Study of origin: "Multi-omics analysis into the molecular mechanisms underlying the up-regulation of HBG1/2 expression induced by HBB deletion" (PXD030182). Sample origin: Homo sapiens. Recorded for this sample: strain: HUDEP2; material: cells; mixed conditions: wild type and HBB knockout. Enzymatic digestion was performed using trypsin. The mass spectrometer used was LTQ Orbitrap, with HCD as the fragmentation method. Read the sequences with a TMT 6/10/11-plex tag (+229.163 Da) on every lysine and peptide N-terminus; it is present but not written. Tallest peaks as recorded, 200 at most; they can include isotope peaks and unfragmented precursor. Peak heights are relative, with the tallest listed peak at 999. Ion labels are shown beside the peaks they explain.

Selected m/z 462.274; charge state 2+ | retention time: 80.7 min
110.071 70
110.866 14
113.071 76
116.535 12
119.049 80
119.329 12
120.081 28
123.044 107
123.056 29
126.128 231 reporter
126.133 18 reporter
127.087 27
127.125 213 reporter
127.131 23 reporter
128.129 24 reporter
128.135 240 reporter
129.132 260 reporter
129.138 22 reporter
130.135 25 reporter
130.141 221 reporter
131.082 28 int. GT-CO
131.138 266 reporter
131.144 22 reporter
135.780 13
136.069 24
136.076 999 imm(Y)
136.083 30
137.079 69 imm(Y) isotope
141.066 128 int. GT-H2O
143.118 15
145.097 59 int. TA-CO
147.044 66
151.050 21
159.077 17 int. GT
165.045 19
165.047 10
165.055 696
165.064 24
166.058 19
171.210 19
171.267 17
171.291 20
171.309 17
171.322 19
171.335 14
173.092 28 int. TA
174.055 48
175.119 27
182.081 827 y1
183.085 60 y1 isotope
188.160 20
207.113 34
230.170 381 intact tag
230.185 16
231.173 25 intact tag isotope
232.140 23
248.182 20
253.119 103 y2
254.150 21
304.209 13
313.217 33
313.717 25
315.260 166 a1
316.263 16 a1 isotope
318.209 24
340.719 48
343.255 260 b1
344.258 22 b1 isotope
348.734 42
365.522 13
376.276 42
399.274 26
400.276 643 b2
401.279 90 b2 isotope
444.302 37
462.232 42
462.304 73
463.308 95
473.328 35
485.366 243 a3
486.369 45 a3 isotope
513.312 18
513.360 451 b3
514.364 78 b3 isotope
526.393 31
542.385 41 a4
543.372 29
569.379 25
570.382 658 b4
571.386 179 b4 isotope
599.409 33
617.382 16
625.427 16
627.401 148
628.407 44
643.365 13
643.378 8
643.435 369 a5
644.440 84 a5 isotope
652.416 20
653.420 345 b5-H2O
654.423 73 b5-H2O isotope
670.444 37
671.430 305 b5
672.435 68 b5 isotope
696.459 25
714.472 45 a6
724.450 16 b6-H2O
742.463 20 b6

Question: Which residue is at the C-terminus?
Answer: Tyrosine, written Y.

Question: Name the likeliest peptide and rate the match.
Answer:
1. LGLGTAY, 0.98

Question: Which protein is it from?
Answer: Dolichol-phosphate mannosyltransferase subunit 1 (DPM1, O60762), residues 96 to 102.

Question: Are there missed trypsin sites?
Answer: No.